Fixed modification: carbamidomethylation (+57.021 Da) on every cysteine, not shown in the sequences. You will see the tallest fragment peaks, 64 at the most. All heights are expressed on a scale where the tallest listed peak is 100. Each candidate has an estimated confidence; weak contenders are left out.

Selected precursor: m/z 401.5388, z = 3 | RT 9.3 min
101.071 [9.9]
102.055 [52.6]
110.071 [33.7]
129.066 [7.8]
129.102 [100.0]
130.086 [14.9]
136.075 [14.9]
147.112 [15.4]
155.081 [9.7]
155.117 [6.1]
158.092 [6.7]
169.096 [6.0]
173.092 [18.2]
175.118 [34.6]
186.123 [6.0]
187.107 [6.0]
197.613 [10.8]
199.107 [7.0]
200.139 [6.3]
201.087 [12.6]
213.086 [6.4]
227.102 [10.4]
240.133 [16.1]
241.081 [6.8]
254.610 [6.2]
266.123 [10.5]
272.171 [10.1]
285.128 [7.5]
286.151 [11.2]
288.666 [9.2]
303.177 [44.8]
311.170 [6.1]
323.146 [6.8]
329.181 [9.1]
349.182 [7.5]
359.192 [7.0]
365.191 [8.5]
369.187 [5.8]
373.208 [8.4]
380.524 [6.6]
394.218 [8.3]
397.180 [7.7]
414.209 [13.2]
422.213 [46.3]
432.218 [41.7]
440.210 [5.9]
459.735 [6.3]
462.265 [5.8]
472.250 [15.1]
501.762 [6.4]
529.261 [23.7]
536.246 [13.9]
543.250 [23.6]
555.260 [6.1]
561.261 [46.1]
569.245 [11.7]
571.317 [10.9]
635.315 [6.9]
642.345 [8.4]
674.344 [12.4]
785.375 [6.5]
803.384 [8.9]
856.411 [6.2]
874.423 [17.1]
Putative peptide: AEKAELEEQR, 99%
Modifications: none; Chemical formula: C49H83N15O20; Explained intensity: 45%; Cleavages seen: 8 of 9; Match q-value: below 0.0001; Measured neutral mass: 1201.595 Da; Order not shown by the fragments: A1-E2
Peak annotations:
101.071 [9.9] = imm Q
102.055 [52.6] = imm E
110.071 [33.7] = n/a
129.066 [7.8] = n/a
129.102 [100.0] = n/a
130.086 [14.9] = n/a
136.075 [14.9] = n/a
147.112 [15.4] = n/a
155.081 [9.7] = n/a
155.117 [6.1] = n/a
158.092 [6.7] = y1-NH3
169.096 [6.0] = n/a
173.092 [18.2] = a2
175.118 [34.6] = y1
186.123 [6.0] = n/a
187.107 [6.0] = n/a
197.613 [10.8] = n/a
199.107 [7.0] = n/a
200.139 [6.3] = n/a
201.087 [12.6] = b2
213.086 [6.4] = n/a
227.102 [10.4] = n/a
240.133 [16.1] = n/a
241.081 [6.8] = n/a
254.610 [6.2] = n/a
266.123 [10.5] = n/a
272.171 [10.1] = n/a
285.128 [7.5] = n/a
286.151 [11.2] = y2-NH3
288.666 [9.2] = n/a
303.177 [44.8] = y2
311.170 [6.1] = b3-H2O
323.146 [6.8] = n/a
329.181 [9.1] = b3
349.182 [7.5] = n/a
359.192 [7.0] = n/a
365.191 [8.5] = n/a
369.187 [5.8] = n/a
373.208 [8.4] = n/a
380.524 [6.6] = n/a
394.218 [8.3] = n/a
397.180 [7.7] = n/a
414.209 [13.2] = y3-H2O
422.213 [46.3] = n/a
432.218 [41.7] = y3
440.210 [5.9] = n/a
459.735 [6.3] = n/a
462.265 [5.8] = n/a
472.250 [15.1] = n/a
501.762 [6.4] = y8++
529.261 [23.7] = b5
536.246 [13.9] = n/a
543.250 [23.6] = y4-H2O
555.260 [6.1] = n/a
561.261 [46.1] = y4
569.245 [11.7] = n/a
571.317 [10.9] = n/a
635.315 [6.9] = n/a
642.345 [8.4] = b6
674.344 [12.4] = y5
785.375 [6.5] = y6-H2O
803.384 [8.9] = y6
856.411 [6.2] = y7-H2O
874.423 [17.1] = y7

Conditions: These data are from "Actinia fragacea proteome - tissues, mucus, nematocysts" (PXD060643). Biological source: Actinia fragacea. Sample conditions: material: nematocysts; extract: SDT buffer protein extract, trypsin digest. Digestion: trypsin. Note that the instrument was Q Exactive HF.